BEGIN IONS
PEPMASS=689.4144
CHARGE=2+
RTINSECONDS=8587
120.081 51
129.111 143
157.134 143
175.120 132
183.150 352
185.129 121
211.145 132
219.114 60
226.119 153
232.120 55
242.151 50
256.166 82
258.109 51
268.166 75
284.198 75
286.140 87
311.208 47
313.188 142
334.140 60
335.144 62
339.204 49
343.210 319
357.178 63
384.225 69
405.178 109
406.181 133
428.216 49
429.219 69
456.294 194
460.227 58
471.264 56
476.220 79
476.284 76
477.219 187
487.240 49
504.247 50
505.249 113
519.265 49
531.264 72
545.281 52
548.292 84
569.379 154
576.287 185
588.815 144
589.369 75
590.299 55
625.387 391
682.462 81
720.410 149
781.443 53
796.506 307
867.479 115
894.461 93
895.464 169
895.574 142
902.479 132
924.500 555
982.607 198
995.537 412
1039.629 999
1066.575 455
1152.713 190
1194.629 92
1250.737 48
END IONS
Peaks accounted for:
y1	175.120
b3	226.119
internal PIG	268.166
a4	311.208
b4	339.204
y3	343.210
y4	456.294
y5	569.379
y12²⁺	625.387
y6	682.462
y7	796.506
y8	895.574
y9	982.607
y10	1039.629
y11	1152.713
Hits:
- GAPIGSVNLLLPAR, 99%
Mods: none
Chemical formula: C62H108N18O17
Monoisotopic mass: 1376.8140 Da
Matched intensity: 37%
Taxon: Rhizobium etli
Neutral mass: 1376.814 Da
Order taken from the database: G1-A2, P12-A13
Another precursor seems to contribute: ALQAAGFMITSIR (2+, m/z 689.88): b2 185.129, b3 313.188, b4 384.225, y4 476.284, y5 589.369, y6 720.410, y7 867.479, y8 924.500, y9 995.537, y10 1066.575, y11 1194.629

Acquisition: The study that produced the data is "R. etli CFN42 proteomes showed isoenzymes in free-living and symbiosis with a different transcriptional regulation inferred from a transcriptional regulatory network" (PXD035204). Derived from Rhizobium etli CFN 42. Sample details: strain: CFN42; material: free-living cells; setting: free-living culture; time: 6 h growth; medium: minimal medium with ammonium chloride and succinate. The proteins had been digested by trypsin. For these measurements the instrument was LTQ and fragmentation was done by HCD.